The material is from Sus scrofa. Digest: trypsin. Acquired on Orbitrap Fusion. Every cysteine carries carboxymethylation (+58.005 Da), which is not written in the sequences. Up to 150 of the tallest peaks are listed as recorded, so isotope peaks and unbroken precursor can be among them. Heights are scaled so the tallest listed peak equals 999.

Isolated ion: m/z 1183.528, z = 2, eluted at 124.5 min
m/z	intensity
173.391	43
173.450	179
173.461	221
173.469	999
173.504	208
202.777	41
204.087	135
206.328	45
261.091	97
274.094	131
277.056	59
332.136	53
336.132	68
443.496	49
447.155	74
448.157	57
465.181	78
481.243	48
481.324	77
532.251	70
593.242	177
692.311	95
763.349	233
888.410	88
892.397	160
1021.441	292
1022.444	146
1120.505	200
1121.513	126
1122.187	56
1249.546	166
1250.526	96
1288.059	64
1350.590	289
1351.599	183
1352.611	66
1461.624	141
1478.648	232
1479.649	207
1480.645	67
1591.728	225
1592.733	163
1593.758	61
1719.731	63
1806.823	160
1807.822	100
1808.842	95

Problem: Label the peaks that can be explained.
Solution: 336.132 [y2+] | 465.181 [y3+] | 593.242 [y4+] | 692.311 [y5+] | 763.349 [y6+] | 892.397 [y7+] | 1021.441 [y8+] | 1120.505 [y9+] | 1249.546 [y10+] | 1350.590 [y11+] | 1478.648 [y12+] | 1591.728 [y13+] | 1806.823 [y15+] | 261.091 [b2+] | 332.136 [b3+] | 447.155 [b4+] | 888.410 [b8+] | 1461.624 [y12-NH3+] | 1022.444 [y8+ M+1] | 1121.513 [y9+ M+1] | 1351.599 [y11+ M+1] | 1352.611 [y11+ M+2] | 1479.649 [y12+ M+1] | 1480.645 [y12+ M+2] | 1592.733 [y13+ M+1] | 1807.822 [y15+ M+1]

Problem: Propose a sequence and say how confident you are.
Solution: MEADLSQLQTEVEEAVQECR
Probability: 99%

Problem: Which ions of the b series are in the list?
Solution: b2, b3, b4 and b8.

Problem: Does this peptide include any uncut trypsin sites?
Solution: No missed cleavages.

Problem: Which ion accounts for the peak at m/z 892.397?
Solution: m/z 892.397: y7+, the last 7 residues (EAVQECR), charge 1+.

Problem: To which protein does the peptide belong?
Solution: Myosin-7 (MYH7, P79293), residues 1730 to 1749; it is shared, with other genes numbering 8.